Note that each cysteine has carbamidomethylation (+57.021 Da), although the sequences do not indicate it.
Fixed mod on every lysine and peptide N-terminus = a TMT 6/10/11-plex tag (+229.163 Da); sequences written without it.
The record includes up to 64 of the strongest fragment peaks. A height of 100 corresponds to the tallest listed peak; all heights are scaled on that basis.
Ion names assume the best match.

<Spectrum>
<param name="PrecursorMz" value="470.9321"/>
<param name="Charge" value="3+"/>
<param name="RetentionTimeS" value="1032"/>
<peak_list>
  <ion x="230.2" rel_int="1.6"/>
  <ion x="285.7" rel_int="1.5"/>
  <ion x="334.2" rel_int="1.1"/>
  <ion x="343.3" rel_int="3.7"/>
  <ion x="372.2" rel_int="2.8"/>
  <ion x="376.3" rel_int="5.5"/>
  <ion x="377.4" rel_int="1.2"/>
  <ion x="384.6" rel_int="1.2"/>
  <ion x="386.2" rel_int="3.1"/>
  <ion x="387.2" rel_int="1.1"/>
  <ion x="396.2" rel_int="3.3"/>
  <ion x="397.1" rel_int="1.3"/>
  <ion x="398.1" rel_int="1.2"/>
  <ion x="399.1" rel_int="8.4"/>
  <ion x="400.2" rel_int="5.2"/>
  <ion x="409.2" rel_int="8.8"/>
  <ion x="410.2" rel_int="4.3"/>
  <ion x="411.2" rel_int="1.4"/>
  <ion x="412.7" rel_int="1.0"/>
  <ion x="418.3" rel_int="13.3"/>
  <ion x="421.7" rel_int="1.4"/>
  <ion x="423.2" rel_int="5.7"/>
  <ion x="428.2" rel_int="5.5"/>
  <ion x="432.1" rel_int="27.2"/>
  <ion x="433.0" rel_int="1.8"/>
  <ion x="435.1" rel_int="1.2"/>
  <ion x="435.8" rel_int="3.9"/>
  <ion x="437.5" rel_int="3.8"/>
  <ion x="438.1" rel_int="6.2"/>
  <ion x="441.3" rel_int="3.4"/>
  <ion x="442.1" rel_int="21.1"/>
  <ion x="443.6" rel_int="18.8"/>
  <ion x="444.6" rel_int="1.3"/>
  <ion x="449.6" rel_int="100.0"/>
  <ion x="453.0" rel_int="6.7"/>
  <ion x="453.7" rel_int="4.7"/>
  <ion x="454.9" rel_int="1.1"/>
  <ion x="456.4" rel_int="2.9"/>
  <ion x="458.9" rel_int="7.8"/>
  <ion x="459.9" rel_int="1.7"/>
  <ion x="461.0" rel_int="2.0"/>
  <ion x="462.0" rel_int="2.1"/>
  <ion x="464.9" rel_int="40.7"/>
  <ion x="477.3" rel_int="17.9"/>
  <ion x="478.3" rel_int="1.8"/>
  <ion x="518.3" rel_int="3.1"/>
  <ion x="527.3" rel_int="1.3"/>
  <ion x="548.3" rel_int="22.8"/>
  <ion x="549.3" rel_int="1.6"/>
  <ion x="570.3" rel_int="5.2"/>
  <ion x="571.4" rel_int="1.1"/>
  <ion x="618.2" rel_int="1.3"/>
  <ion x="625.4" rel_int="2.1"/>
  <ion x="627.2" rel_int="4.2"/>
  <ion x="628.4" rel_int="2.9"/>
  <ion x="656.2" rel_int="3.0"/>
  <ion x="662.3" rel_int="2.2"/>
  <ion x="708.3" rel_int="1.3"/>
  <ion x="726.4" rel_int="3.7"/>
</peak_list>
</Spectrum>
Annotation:
y1 +K	376.3
y2 +T	477.3
y3 +A	548.3
y4 2+ +H	343.3
b3 +TFM(ox)	625.4
b4 +T	726.4
b5 2+ +H	432.1
b7 2+ +AT	518.3
precursor-H2O 3+	464.9
y1 M+1	377.4
y3 M+1	549.3
Candidate sequences:
#1 TFM(ox)THATK | 99%
Modified residues: oxidation on M3; Calculated mass: 1409.7743 Da; Bonds covered: 5 of 7; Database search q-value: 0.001; Order not shown by the fragments: T1-M3

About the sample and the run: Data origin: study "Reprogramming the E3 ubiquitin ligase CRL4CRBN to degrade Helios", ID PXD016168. Species: Homo sapiens. Experimental condition: run type: fraction series; strain: Jurkat; material: cells; health: T-cell acute lymphoblastic leukemia cell line; time: 4 hours; tmt channels: vehicle (DMSO) x3, ALV1 1 µM, ALV2 1 µM; fraction: 3. Digestion of the proteins employed trypsin. Acquired on Orbitrap Fusion Lumos with CID. The fragment scans are low resolution (about ±0.5 m/z).